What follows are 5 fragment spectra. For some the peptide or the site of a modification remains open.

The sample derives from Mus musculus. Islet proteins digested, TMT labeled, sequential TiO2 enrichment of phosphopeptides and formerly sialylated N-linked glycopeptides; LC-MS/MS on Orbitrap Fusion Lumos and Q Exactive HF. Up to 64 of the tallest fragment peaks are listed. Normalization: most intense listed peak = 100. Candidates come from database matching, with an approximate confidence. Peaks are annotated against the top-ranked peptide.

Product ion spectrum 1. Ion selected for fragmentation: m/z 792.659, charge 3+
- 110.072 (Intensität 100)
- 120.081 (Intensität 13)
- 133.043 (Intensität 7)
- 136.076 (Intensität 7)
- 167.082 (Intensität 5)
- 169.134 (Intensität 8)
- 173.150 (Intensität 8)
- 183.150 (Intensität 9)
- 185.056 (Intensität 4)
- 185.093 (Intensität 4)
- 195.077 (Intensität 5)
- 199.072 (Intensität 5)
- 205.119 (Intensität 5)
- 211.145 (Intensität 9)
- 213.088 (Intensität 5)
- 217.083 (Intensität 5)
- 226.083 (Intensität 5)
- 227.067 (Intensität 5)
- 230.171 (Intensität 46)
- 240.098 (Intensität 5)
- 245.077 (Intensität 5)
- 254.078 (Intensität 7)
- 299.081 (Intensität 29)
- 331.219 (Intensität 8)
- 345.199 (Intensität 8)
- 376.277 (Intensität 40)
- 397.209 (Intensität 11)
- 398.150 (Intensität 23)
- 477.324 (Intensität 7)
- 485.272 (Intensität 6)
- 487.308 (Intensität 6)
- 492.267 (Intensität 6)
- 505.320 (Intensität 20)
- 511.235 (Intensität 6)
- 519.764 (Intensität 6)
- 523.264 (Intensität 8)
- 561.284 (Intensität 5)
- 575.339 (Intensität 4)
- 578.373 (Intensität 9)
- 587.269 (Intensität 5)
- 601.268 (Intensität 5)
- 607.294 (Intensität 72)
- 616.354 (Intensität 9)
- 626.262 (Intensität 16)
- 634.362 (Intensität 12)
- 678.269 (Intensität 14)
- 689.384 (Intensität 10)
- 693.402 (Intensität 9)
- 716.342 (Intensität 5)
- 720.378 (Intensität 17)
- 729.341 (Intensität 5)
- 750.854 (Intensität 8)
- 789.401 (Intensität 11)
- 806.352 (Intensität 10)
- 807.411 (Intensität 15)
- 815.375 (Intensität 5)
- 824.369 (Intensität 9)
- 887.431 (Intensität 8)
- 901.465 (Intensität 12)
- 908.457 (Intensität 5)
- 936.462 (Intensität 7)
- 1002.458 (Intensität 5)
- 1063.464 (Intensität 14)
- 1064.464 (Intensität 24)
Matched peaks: immonium F (120.081) | intact tag (230.171) | b(1) (345.199) | y(1) (376.277) | y(2)-H2O (487.308) | b(2) (492.267) | y(2) (505.320) | b(3) (607.294) | y(3)-H2O (616.354) | y(3) (634.362) | b(4) (720.378) | b(5)-H2O (789.401) | b(5) (807.411) | a(6) (908.457) | b(6) (936.462)
Peptide: (tmt)-DFDISEQNDS(ph)S(ph)DEEK(tmt)
Estimated probability: 98%

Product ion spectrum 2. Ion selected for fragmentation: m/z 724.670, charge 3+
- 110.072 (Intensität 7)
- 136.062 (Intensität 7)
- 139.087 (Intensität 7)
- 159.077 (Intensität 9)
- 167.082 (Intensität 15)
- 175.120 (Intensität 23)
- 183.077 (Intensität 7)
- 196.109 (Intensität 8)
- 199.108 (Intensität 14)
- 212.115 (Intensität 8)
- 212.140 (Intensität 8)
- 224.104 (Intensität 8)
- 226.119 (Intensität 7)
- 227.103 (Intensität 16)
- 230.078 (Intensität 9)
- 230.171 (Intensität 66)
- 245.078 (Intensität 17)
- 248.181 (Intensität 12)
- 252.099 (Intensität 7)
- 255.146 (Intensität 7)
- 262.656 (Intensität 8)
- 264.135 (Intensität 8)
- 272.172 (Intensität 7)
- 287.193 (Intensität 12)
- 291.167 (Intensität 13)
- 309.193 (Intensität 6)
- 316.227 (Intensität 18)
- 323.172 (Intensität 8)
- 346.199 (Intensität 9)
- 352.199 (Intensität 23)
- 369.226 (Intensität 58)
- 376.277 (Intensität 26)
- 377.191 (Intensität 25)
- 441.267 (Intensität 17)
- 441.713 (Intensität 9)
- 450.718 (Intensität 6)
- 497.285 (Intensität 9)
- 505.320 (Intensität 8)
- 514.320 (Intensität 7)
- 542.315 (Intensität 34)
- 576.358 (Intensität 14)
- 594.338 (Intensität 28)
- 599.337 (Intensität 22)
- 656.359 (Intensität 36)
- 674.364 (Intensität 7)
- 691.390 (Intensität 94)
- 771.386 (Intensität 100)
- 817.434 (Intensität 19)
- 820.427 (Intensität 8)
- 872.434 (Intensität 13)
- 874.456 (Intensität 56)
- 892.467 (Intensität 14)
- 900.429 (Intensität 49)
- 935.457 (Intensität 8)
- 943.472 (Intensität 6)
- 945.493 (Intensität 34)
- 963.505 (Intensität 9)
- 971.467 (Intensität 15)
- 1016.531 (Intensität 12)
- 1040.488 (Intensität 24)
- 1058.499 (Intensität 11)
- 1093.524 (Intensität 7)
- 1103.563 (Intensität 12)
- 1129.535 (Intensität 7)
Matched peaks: int GT (159.077) | y(1) (175.120) | int PQ (226.119) | int GGD (230.078) | intact tag (230.171) | int DE (245.078) | y(2)-NH3 (255.146) | y(2) (272.172) | b(1) (287.193) | int PPQ (323.172) | y(6)^2 (346.199) | y(3)-NH3 (352.199) | y(3) (369.226) | b(3) (441.267) | y(4) (497.285) | a(4) (514.320) | b(4) (542.315) | y(5) (594.338) | b(5) (599.337) | b(6) (656.359) | y(6)-NH3 (674.364) | y(6) (691.390) | b(7) (771.386) | y(8)-H3PO4 (817.434) | a(8) (872.434) | y(9)-H3PO4 (874.456) | b(8) (900.429) | a(9) (943.472) | y(10)-H3PO4 (945.493) | b(9) (971.467) | y(11)-H3PO4 (1016.531) | b(10)-H2O (1040.488) | b(10) (1058.499) | y(12)-H3PO4 (1103.563) | b(11) (1129.535)
Peptide: (tmt)-GPGTGGDEASAAGGS(ph)PPQPPR
Estimated probability: 99%

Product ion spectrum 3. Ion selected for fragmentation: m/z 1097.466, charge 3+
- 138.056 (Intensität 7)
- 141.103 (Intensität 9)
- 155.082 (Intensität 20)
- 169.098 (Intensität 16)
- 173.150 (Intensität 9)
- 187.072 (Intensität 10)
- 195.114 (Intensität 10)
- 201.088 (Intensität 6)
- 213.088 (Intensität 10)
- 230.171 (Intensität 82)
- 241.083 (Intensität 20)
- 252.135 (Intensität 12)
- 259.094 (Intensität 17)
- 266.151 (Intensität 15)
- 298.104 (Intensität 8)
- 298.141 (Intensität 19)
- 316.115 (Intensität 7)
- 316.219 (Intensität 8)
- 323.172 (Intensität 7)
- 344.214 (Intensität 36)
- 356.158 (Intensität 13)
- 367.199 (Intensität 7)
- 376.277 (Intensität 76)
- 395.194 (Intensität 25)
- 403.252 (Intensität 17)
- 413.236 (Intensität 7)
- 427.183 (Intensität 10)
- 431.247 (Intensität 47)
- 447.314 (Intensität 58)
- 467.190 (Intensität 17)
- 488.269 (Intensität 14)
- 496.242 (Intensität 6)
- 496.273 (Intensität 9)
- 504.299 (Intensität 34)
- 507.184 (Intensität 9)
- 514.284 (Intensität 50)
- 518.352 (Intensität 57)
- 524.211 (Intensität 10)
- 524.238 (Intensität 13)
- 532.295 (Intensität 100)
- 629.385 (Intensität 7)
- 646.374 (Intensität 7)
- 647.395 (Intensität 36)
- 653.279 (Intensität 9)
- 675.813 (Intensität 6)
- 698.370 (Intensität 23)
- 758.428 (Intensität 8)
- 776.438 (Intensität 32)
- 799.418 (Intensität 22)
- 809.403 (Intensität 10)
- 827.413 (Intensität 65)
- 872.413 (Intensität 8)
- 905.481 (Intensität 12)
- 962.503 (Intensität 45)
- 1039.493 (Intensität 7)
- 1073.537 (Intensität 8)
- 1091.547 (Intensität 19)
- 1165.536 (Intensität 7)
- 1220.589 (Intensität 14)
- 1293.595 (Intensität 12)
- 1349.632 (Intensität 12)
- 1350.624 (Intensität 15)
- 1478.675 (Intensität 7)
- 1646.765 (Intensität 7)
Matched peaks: int PA-CO (141.103) | int GP (155.082) | int PA (169.098) | int EG (187.072) | int PP (195.114) | int AE (201.088) | int PD (213.088) | intact tag (230.171) | int EE-H2O (241.083) | int GPP (252.135) | int EE (259.094) | int PPA (266.151) | int EEG-H2O (298.104) | int PAE (298.141) | int EEG (316.115) | a(1) (316.219) | int GPPA (323.172) | b(1) (344.214) | y(1) (376.277) | int PPAE (395.194) | a(2) (403.252) | b(2)-H2O (413.236) | int PAEE (427.183) | b(2) (431.247) | y(2) (447.314) | a(3) (504.299) | b(3)-H2O (514.284) | y(3) (518.352) | int PPAEE (524.238) | b(3) (532.295) | y(4)-H2O (629.385) | y(4) (647.395) | int PPAEEE (653.279) | b(5)-H3PO4 (698.370) | y(5)-H2O (758.428) | y(5) (776.438) | b(6)-H3PO4 (827.413) | y(14)^2 (872.413) | y(6) (905.481) | y(7) (962.503) | b(8)-H3PO4 (1039.493) | y(8)-H2O (1073.537) | y(8) (1091.547) | y(9) (1220.589) | y(10) (1349.632) | y(10) 13C (1350.624) | y(11) (1478.675) | y(13) (1646.765)
Peptide: (tmt)-NSTPS(ph)EPDS(ph)GQGPPAEEEEGEEEAAK(tmt) with an M+1 precursor
Estimated probability: 95%

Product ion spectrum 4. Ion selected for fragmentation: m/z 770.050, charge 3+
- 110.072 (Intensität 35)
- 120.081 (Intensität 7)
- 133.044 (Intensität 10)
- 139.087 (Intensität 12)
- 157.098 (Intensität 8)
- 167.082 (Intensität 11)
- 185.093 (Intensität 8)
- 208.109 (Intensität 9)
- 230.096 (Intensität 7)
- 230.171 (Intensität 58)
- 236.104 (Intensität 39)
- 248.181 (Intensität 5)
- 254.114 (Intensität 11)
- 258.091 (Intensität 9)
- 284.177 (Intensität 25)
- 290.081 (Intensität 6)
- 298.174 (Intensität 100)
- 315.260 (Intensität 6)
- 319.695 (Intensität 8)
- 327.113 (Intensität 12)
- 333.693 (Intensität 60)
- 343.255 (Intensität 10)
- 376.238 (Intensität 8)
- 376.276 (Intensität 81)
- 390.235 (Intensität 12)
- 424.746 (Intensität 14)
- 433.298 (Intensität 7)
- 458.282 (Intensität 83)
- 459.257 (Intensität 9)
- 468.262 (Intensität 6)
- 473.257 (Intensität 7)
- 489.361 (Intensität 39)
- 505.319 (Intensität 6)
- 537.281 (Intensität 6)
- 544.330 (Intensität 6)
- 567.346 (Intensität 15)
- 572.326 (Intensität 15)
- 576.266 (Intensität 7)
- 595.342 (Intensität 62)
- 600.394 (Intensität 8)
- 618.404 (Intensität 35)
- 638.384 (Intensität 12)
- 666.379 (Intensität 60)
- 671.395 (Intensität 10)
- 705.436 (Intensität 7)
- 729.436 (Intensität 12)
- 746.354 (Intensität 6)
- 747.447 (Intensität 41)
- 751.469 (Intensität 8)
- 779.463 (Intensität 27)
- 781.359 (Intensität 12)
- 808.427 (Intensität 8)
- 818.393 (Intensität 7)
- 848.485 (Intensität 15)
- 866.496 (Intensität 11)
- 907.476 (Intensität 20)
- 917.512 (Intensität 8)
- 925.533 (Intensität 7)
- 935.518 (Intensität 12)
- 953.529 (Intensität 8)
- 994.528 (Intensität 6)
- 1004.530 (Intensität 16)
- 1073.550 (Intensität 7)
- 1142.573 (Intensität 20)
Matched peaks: immonium H (110.072) | immonium C(cam) (133.044) | int SP-CO (157.098) | int SP-H2O (167.082) | int SP (185.093) | int PC(cam)-CO (230.096) | intact tag (230.171) | int PC(cam) (258.091) | int C(cam)E (290.081) | b(3)^2 (298.174) | a(1) (315.260) | b(4)^2 (333.693) | b(1) (343.255) | y(1) (376.276) | b(5)^2 (390.235) | b(6)-H2O^2 (424.746) | b(2) (458.282) | b(7)-H2O^2 (468.262) | y(2) (489.361) | y(7)-H3PO4^2 (537.281) | a(3) (567.346) | b(3) (595.342) | y(3)-H2O (600.394) | y(3) (618.404) | a(4) (638.384) | b(4) (666.379) | y(4)-H2O (729.436) | y(4) (747.447) | a(5) (751.469) | b(5) (779.463) | b(12)^2 (781.359) | b(6)-H2O (848.485) | b(6) (866.496) | y(5) (907.476) | a(7) (925.533) | b(7)-H2O (935.518) | b(7) (953.529) | y(6) (1004.530) | y(7)-H3PO4 (1073.550)
Peptide: (tmt)-LDHALSSPSS(ph)PC(cam)EEIK(tmt)
Estimated probability: 60%
Other possibilities: (tmt)-LDHALSS(ph)PSSPC(cam)EEIK(tmt), 20%; (tmt)-LDHALS(ph)SPSSPC(cam)EEIK(tmt), 10%
The peaks do not settle the modification site.

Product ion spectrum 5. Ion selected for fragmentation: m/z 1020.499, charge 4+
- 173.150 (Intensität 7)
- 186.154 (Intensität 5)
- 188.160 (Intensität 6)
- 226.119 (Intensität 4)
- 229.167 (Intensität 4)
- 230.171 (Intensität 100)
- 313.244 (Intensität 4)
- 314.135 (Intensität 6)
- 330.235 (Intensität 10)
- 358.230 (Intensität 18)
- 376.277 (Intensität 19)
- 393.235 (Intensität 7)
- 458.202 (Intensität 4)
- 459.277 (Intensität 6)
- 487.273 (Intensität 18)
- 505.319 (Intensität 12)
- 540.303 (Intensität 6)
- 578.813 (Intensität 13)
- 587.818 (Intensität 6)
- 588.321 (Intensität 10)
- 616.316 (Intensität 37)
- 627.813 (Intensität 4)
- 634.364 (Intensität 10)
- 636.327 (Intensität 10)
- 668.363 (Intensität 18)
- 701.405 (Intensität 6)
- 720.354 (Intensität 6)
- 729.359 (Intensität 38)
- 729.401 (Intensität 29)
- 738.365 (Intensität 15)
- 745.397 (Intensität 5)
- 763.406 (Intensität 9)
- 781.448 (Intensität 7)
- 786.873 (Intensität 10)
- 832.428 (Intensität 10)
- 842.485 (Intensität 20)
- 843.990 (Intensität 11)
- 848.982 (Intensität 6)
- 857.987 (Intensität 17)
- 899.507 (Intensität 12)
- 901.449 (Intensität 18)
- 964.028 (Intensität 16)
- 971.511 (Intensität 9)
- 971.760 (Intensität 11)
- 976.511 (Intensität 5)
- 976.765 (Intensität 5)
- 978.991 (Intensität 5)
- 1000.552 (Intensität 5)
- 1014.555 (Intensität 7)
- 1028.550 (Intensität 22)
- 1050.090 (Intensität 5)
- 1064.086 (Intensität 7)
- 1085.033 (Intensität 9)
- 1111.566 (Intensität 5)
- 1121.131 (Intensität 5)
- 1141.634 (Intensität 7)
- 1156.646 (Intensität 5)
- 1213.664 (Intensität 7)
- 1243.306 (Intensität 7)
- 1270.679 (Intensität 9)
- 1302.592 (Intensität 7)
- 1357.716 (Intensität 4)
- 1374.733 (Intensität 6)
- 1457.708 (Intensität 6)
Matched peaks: nothing assigned
Peptide: unknown